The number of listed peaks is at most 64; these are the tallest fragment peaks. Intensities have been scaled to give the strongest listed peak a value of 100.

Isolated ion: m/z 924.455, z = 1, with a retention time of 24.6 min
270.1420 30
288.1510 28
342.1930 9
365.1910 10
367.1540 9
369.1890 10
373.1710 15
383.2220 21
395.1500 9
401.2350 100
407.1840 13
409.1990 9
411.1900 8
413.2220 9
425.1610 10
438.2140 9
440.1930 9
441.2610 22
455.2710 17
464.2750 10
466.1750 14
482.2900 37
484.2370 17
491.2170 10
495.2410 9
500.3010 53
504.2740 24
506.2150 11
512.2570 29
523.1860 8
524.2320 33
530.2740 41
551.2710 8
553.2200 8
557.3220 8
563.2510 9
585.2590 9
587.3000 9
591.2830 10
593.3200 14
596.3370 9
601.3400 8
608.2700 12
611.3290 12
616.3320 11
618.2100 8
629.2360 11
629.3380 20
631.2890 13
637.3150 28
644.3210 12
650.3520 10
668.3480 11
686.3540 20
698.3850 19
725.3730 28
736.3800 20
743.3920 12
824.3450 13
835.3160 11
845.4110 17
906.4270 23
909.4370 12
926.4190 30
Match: STVLVEGGY
Reliability: firm
Mods: none
Molecular formula: C41H65N9O15
Calculated monoisotopic mass: 923.4600 Da
Intensity explained: 47%
Backbone bonds with an ion: 7 of 8
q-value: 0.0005
From protein: DAZ-associated protein 2 (DAZAP2, Q15038)
Stretches of unproven order: S1-T2
Assigned peaks: 288.1510 (b(3)); 342.1930 (internal LVE); 383.2220 (b(4)-H2O); 401.2350 (b(4)); 425.1610 (y(4)); 441.2610 (internal VLVE); 482.2900 (b(5)-H2O); 500.3010 (b(5)); 506.2150 (y(5)-H2O); 524.2320 (y(5)); 601.3400 (a(6)); 611.3290 (b(6)-H2O); 629.3380 (b(6)); 637.3150 (y(6)); 668.3480 (b(7)-H2O); 686.3540 (b(7)); 725.3730 (b(8)-H2O); 736.3800 (y(7)); 743.3920 (b(8)); 906.4270 (parent-H2O)

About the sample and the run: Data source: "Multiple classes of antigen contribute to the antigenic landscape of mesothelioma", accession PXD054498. The biological source of the sample is Homo sapiens. Enzyme field: none; sample not digested. For these measurements the instrument was Bruker Daltonics timsTOF series.